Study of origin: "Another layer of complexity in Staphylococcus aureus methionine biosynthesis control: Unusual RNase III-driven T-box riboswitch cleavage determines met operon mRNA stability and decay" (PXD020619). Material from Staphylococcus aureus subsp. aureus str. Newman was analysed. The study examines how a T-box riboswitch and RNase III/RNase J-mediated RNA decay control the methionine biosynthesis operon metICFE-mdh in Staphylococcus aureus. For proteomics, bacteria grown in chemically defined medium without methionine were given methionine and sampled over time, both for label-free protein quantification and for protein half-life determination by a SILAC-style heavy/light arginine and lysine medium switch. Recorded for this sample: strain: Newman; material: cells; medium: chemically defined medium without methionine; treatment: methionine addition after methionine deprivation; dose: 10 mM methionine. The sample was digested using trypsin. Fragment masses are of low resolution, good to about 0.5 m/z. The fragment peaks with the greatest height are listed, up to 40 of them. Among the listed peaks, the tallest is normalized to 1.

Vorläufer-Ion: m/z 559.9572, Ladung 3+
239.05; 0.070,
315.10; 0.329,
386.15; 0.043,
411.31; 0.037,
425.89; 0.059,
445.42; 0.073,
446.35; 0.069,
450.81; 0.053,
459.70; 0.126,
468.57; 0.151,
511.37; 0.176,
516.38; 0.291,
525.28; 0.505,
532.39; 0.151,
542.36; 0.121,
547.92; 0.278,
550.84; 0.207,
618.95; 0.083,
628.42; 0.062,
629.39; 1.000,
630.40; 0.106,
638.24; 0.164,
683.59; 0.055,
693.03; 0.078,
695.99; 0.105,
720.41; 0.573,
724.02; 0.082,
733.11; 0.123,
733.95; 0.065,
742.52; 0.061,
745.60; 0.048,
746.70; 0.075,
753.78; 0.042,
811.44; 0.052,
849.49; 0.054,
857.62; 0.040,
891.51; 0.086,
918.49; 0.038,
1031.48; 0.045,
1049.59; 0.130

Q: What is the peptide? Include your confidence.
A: {"THTTK(+8.01)EDDIPSFIR(+10.01)": "99%"}

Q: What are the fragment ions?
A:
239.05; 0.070 b(2),
315.10; 0.329 y(5)++,
386.15; 0.043 unknown,
411.31; 0.037 b(7)++,
425.89; 0.059 unknown,
445.42; 0.073 y(3),
446.35; 0.069 unknown,
450.81; 0.053 unknown,
459.70; 0.126 b(8)-H2O++,
468.57; 0.151 b(8)++,
511.37; 0.176 unknown,
516.38; 0.291 b(9)-H2O++,
525.28; 0.505 b(9)++,
532.39; 0.151 y(4),
542.36; 0.121 y(9)-H2O++,
547.92; 0.278 unknown,
550.84; 0.207 unknown,
618.95; 0.083 unknown,
628.42; 0.062 unknown,
629.39; 1.000 y(5),
630.40; 0.106 y(5) M+1,
638.24; 0.164 unknown,
683.59; 0.055 unknown,
693.03; 0.078 unknown,
695.99; 0.105 unknown,
720.41; 0.573 y(12)++,
724.02; 0.082 unknown,
733.11; 0.123 unknown,
733.95; 0.065 unknown,
742.52; 0.061 y(6),
745.60; 0.048 unknown,
746.70; 0.075 unknown,
753.78; 0.042 unknown,
811.44; 0.052 unknown,
849.49; 0.054 unknown,
857.62; 0.040 y(7),
891.51; 0.086 unknown,
918.49; 0.038 b(8)-H2O,
1031.48; 0.045 b(9)-H2O,
1049.59; 0.130 b(9)

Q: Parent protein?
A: Cell division protein FtsZ (ftsZ, P0A031), residues 365 to 378 (not unique: other genes encoding it, 1).